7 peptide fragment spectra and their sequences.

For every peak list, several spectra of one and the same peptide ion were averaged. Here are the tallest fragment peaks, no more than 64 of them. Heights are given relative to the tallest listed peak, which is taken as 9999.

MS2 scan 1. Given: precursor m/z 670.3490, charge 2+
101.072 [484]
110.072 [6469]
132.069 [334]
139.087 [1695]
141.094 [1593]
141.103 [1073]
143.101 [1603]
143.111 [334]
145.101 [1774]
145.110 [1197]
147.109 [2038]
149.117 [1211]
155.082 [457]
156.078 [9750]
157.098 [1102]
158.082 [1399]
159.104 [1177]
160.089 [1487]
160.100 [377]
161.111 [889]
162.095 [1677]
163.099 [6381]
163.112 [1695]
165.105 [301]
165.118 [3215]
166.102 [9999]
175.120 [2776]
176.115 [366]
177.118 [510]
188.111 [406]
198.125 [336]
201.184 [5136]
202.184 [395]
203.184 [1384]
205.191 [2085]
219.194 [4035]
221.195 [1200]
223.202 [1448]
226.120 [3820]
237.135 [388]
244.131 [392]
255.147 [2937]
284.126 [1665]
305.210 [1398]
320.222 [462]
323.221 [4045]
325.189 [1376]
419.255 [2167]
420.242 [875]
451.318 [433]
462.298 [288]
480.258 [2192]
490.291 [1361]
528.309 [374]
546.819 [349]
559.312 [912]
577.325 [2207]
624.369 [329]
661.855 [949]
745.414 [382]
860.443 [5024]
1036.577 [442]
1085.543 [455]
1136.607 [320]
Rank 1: [iTRAQ8plex]-NASPADPQVH - secure, 99%
What each peak is: 156.078 = y1, 110.072 = immonium H, 860.443 = b6, 255.147 = y2, 577.325 = b3, 480.258 = y4, 419.255 = b1, 284.126 = int. PAD, 305.210 = cleaved tag, 325.189 = int. PQV, 490.291 = b2, 559.312 = b3-H2O, 101.072 = immonium Q, 1085.543 = b8, 237.135 = y2-H2O, 745.414 = b5, 462.298 = a2

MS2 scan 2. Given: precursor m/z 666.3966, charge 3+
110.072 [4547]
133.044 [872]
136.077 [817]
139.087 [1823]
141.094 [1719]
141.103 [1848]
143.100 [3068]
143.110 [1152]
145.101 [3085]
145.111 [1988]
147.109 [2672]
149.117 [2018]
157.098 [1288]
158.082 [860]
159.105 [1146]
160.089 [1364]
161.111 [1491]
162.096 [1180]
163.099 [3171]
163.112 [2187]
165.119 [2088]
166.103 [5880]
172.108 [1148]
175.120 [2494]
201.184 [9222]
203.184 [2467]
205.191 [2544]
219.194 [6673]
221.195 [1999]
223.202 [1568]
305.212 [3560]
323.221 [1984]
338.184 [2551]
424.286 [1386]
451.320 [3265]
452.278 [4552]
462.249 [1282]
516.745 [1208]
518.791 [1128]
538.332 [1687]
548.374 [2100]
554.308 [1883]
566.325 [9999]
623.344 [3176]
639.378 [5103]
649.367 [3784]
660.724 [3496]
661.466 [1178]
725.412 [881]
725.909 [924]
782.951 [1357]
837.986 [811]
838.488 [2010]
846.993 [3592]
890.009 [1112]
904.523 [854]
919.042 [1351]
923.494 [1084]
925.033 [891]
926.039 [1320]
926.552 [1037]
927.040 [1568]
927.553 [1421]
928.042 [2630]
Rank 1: [iTRAQ8plex]-REGFELAVSRPK[iTRAQ8plex] - probable, 90%
What each peak is: 305.212 = cleaved tag, 660.724 = prec-NH3^3, 451.320 = y1, 548.374 = y2, 554.308 = b7^2, 462.249 = b5^2, 518.791 = b6^2, 923.494 = b5, 725.909 = b10^2 13C, 725.412 = b10^2

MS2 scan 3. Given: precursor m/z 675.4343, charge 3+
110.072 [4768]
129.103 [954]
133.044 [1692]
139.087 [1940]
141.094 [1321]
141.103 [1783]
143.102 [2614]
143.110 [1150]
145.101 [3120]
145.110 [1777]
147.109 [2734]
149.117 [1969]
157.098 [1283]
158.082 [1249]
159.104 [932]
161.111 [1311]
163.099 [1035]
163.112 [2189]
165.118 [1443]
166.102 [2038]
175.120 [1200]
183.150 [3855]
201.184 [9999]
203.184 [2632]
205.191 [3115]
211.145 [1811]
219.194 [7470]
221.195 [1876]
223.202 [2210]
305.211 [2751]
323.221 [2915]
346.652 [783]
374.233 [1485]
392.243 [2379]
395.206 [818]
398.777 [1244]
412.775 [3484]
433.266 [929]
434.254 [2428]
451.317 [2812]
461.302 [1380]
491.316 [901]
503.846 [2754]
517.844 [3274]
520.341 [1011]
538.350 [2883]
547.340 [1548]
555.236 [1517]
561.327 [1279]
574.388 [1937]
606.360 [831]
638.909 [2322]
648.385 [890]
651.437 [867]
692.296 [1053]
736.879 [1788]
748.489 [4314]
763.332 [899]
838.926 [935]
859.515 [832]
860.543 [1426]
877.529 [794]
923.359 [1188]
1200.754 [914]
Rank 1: [iTRAQ8plex]-SK[iTRAQ8plex]PIIEPLSK[iTRAQ8plex] - secure, 99%
What each peak is: 748.489 = y4, 412.775 = b2^2, 517.844 = b4^2, 538.350 = y2, 451.317 = y1, 305.211 = cleaved tag, 392.243 = b1, 638.909 = b6^2, 574.388 = b5^2, 461.302 = b3^2, 520.341 = y2-H2O, 1200.754 = y8, 651.437 = y3, 859.515 = y5-H2O, 877.529 = y5

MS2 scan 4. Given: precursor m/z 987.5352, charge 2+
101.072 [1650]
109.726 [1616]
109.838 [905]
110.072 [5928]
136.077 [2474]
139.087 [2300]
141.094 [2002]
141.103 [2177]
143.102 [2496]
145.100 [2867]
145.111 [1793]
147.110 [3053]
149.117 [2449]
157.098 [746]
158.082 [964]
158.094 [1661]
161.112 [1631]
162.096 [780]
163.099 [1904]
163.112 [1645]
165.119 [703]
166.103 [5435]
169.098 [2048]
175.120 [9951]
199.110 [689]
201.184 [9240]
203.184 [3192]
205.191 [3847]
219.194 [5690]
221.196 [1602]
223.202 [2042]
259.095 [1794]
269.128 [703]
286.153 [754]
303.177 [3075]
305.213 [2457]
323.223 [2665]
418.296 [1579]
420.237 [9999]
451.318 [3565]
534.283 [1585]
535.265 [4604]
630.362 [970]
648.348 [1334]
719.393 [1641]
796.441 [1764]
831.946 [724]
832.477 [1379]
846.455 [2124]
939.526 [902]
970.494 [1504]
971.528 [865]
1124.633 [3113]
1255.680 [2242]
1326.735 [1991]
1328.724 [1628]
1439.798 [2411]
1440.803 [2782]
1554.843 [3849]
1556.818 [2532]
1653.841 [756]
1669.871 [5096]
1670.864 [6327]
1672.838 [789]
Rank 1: [iTRAQ8plex]-N[Deamidated]DIAMGPLINAAALER - secure, 99%
What each peak is: 420.237 = b1, 175.120 = y1, 1670.864 = b14, 535.265 = b2, 1554.843 = y15, 1124.633 = y11, 1440.803 = y14 13C, 305.213 = cleaved tag, 1439.798 = y14, 1255.680 = y12, 1326.735 = y13, 158.094 = y1-NH3, 719.393 = b4, 648.348 = b3, 630.362 = y6, 1653.841 = b14-NH3, 286.153 = y2-H2O

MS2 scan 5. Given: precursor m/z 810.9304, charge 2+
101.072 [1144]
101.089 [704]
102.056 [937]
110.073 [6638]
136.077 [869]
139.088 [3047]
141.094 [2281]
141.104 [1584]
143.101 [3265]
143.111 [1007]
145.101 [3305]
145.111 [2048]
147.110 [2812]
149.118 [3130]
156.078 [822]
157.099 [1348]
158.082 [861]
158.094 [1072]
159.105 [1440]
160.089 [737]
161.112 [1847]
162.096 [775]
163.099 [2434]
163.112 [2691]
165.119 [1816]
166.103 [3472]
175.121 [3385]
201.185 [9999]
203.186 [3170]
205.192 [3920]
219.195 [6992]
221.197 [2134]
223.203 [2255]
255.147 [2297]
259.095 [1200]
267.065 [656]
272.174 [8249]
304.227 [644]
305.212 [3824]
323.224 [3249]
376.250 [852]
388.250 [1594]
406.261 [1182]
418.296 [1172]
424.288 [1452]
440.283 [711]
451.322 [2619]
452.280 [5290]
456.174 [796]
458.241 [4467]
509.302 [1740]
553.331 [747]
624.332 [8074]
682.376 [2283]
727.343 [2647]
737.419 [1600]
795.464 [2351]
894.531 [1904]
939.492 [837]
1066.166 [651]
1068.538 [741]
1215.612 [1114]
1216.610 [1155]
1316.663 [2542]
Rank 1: [iTRAQ8plex]-TFELVPGDGEPR - secure, 99%
What each peak is: 272.174 = y2, 458.241 = y4, 305.212 = cleaved tag, 175.121 = y1, 727.343 = y7, 795.464 = b4, 255.147 = y2-NH3, 682.376 = b3, 894.531 = b5, 406.261 = b1, 1216.610 = y11 13C, 1215.612 = y11, 158.094 = y1-NH3, 102.056 = immonium E, 939.492 = y9, 456.174 = int. PGDGE, 553.331 = b2, 1068.538 = y10

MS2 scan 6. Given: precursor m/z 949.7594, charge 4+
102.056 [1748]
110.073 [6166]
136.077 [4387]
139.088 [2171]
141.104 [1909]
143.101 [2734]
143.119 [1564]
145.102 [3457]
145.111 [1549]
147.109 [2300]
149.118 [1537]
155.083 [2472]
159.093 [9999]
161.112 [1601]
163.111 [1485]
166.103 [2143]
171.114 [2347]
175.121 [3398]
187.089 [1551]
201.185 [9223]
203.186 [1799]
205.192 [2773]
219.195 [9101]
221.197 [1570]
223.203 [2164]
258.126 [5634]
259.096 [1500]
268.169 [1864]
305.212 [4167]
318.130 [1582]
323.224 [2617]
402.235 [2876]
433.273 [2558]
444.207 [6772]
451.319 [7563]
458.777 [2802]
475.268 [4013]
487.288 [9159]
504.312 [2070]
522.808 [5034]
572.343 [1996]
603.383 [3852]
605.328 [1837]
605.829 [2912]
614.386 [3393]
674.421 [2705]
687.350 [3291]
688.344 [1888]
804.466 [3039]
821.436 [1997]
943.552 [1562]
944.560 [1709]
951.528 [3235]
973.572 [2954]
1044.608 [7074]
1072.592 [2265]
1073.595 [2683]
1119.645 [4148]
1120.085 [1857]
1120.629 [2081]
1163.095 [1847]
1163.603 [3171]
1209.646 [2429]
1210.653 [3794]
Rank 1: [iTRAQ8plex]-QAVAEIGAVASGISGSGPTLFALC[Carbamidomethyl]DK[iTRAQ8plex]PDTAQR - probable, 90%
What each peak is: 487.288 = b2-NH3, 1044.608 = b8, 305.212 = cleaved tag, 1119.645 = y7, 475.268 = y4, 603.383 = b3, 1210.653 = y20-H2O^2, 175.121 = y1, 687.350 = y6, 1163.603 = y19^2 13C, 973.572 = b7, 674.421 = b4, 433.273 = b1, 504.312 = b2, 688.344 = y6 13C, 1163.095 = y19^2, 102.056 = immonium E

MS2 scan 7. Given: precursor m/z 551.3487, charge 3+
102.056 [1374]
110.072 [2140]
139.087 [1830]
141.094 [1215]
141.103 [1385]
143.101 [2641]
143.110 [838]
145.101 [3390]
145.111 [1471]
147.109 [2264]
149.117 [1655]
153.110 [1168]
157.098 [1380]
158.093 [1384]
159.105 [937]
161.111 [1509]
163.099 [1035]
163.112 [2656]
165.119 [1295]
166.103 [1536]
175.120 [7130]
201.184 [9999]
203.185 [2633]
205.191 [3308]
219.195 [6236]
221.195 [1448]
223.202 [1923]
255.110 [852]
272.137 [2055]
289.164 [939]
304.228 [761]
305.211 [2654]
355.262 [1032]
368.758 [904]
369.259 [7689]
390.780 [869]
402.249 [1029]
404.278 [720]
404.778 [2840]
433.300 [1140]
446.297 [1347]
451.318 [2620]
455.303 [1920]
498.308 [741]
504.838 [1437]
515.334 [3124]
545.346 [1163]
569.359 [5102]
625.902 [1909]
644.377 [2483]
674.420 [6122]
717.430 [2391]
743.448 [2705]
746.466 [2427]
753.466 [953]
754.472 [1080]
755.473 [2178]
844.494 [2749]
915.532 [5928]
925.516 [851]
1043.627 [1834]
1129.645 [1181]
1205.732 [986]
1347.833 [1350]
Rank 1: [iTRAQ8plex]-K[iTRAQ8plex]ATVELLNR - secure, 99%
What each peak is: 369.259 = b1^2, 175.120 = y1, 915.532 = y8, 569.359 = b5^2, 515.334 = y4, 404.778 = b2^2, 844.494 = y7, 743.448 = y6, 305.211 = cleaved tag, 644.377 = y5, 272.137 = y2-NH3, 455.303 = b3^2, 625.902 = b6^2, 504.838 = b4^2, 158.093 = y1-NH3, 102.056 = immonium E, 446.297 = b3-H2O^2, 545.346 = prec-H2O^3, 402.249 = y3, 289.164 = y2, 498.308 = y4-NH3

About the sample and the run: Sample organism: Escherichia coli. The experiment used HCD for fragmentation.